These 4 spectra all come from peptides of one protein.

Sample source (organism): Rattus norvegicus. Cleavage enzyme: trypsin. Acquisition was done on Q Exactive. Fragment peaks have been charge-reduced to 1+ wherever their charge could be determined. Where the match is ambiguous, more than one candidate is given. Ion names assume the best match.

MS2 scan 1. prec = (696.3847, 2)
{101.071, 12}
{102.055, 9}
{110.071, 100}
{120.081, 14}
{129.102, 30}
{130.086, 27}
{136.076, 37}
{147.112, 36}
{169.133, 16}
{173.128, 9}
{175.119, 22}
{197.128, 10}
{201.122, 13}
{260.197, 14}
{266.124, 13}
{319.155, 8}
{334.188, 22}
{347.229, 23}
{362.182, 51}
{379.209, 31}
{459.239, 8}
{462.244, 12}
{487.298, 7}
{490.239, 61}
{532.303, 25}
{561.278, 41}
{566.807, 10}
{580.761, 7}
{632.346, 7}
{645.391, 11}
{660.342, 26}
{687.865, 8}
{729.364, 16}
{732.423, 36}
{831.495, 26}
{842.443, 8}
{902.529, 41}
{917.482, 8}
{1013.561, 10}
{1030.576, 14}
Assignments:
- 147.112: y1
- 260.197: y2
- 347.229: y3
- 532.303: y5
- 645.391: y6
- 732.423: y7
- 831.495: y8
- 902.529: y9
- 362.182: b3
- 490.239: b4
- 561.278: b5
- 660.342: b6
- 917.482: b9
- 129.102: y1-H2O
- 130.086: y1-NH3
- 1013.561: y10-NH3
- 729.364: b7-H2O
- 842.443: b8-H2O
- 197.128: a2
- 334.188: a3
- 462.244: a4
- 632.346: a6
- 687.865: p-NH3++
- 173.128: int(SI-CO)
- 201.122: int(SI)
- 266.124: int(HQ)
- 379.209: int(LHQ)
- 101.071: imm Q
- 110.071: imm H
Rank 1: (pyro)-QLHQAVSIGQSLK [0.99]

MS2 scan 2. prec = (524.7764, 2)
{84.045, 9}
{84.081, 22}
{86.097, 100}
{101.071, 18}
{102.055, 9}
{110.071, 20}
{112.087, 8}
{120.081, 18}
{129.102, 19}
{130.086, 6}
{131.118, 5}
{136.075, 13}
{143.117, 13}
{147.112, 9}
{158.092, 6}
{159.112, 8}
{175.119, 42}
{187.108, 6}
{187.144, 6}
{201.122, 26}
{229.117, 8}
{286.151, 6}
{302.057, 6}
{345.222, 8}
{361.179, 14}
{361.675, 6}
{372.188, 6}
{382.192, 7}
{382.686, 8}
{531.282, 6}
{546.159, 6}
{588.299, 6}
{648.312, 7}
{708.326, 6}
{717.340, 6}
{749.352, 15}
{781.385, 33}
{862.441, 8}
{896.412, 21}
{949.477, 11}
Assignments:
- 175.119: y1
- 648.312: y5
- 749.352: y6
- 862.441: y7
- 949.477: y8
- 187.108: b2
- 158.092: y1-NH3
- 286.151: y2-NH3
- 159.112: a2
- 84.045: imm Q-NH3
- 86.097: imm L/I
- 101.071: imm Q
- 112.087: imm R-NH3
Rank 1: VSLTDMVQR [0.99]

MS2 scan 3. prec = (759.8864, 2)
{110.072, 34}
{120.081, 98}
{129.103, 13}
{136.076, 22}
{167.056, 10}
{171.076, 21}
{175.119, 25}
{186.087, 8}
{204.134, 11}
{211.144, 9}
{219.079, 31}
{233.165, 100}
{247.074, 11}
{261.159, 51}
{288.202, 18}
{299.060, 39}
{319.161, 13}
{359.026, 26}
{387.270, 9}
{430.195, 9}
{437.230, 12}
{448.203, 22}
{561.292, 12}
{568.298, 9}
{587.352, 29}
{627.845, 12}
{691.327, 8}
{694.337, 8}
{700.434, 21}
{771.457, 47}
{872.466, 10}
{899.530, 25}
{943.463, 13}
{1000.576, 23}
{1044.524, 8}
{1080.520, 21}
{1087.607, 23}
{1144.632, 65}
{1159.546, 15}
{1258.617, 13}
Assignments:
- 175.119: y1
- 387.270: y3
- 587.352: y5
- 700.434: y6
- 899.530: y8
- 1000.576: y9
- 1087.607: y10
- 1144.632: y11
- 247.074: b2
- 627.845: y12-H2O++
- 219.079: a2
Rank 1: DMQGSTQALAEIVR [0.99]

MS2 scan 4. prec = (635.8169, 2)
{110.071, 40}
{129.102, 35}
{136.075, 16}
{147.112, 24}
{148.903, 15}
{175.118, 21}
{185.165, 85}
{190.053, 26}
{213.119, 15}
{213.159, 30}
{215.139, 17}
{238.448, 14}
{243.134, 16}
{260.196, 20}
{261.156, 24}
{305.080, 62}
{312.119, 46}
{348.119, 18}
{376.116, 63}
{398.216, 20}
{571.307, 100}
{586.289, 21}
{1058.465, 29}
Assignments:
- 147.112: y1
- 261.156: y2
- 398.216: y3
- 586.289: y5
- 1058.465: y9
- 213.159: b2
- 129.102: y1-H2O
- 185.165: a2
- 110.071: imm H
Rank 1: VLEDDITSHNK [0.99]

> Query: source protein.
Dystonin (Dst, A0A8I5ZQD4).